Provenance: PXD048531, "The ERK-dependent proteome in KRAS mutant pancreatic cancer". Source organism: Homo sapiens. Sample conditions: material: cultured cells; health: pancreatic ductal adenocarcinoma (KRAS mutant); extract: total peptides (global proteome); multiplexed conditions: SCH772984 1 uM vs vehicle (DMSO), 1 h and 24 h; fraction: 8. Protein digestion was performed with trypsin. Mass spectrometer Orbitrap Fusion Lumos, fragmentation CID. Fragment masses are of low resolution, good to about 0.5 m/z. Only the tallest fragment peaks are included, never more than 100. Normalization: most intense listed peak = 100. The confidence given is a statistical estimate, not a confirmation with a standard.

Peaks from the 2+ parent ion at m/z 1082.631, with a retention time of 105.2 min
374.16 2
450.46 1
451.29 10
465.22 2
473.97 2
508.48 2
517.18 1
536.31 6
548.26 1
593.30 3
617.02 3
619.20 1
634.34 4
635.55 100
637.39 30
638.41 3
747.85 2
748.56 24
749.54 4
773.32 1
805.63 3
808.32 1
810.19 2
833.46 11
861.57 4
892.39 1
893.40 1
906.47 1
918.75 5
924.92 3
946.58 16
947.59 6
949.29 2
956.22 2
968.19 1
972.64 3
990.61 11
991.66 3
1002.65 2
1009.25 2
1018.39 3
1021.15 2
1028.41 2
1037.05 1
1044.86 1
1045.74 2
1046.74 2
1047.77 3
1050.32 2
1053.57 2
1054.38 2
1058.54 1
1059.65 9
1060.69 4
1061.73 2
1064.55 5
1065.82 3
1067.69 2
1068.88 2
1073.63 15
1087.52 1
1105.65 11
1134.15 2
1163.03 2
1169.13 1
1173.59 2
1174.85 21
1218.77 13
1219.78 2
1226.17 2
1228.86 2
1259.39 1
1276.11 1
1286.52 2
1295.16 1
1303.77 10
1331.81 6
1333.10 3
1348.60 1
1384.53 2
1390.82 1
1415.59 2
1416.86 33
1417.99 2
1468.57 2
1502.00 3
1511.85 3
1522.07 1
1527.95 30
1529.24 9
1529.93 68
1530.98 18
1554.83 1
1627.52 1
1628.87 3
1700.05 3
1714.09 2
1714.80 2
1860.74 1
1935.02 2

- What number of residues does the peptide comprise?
  A total of 14 residues.

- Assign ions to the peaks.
  451.29 y1, 635.55 y3, 748.56 y4, 861.57 y5, 990.61 y6, 1105.65 y7, 1218.77 y8, 1331.81 y9, 1527.95 y11, 1628.87 y12, 1700.05 y13, 465.22 b1, 536.31 b2, 637.39 b3, 833.46 b5, 946.58 b6, 1059.65 b7, 1174.85 b8, 1303.77 b9, 1416.86 b10, 1529.93 b11, 972.64 y6-H2O, 1511.85 b11-H2O, 805.63 a5, 1073.63 parent-H2O++, 638.41 b3 13C, 749.54 y4 13C, 947.59 b6 13C, 991.66 y6 13C, 1060.69 b7 13C, 1219.78 y8 13C, 1417.99 b10 13C, 1530.98 b11 13C

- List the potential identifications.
  (tmtpro)-C(cam)ATPVIIDEILPSK(tmtpro) (99%)

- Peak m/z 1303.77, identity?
  m/z 1303.77 is due to b9, that is, the first 9 residues (CATPVIIDE), charge 1+.

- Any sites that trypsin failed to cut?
  Zero.

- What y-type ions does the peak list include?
  y1, y3, y4, y5, y6, y7, y8, y9, y11, y12 and y13.

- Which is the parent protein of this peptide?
  Targeting protein for Xklp2 (TPX2, Q9ULW0), residues 145 to 158.